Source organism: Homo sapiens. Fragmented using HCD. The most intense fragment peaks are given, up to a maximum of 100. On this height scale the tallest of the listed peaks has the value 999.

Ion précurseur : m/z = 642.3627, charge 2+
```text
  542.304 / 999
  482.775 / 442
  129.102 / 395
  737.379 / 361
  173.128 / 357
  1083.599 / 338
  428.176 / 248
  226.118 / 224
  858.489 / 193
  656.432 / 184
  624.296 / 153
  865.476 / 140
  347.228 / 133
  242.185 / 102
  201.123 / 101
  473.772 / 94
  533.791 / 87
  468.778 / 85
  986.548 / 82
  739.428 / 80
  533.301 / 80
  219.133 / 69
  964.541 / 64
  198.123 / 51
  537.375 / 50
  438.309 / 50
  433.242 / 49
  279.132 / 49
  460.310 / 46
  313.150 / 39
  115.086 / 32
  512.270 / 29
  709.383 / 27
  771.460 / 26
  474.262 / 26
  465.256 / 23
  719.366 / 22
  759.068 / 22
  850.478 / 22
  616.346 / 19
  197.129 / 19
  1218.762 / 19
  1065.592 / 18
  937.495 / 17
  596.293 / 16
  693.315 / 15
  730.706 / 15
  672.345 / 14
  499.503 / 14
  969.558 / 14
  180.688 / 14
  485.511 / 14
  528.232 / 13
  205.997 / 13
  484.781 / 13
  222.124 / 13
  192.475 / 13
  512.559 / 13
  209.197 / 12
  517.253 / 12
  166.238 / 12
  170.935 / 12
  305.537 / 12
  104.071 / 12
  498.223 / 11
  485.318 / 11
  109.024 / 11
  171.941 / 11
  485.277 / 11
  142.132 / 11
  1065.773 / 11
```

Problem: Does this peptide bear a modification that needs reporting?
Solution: No, none.

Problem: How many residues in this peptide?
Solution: The peptide has 12 residues.

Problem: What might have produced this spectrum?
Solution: SLPQSDPVLKVT (very strong)

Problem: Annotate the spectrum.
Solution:
219.133 → y(2) +VT
347.228 → y(3) +K
460.310 → y(4) +L
656.432 → y(6) +PV
771.460 → y(7) +D
858.489 → y(8) +S
986.548 → y(9) +Q
1083.599 → y(10) +P
542.304 → y(10)^2
201.123 → b(2) +SL
937.495 → b(9)
1065.592 → b(10) +K
533.301 → b(10)^2
533.791 → y(10)-17^2
173.128 → a(2)
197.129 → int PV
198.123 → int PQ-28
226.118 → int PQ
242.185 → int LK
313.150 → int PQS
428.176 → int PQSD
438.309 → int PVLK
537.375 → int PVLKV
624.296 → int PQSDPV

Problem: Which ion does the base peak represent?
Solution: The ion y(10)^2 accounts for m/z 542.304: the last 10 residues (PQSDPVLKVT), charge 2+.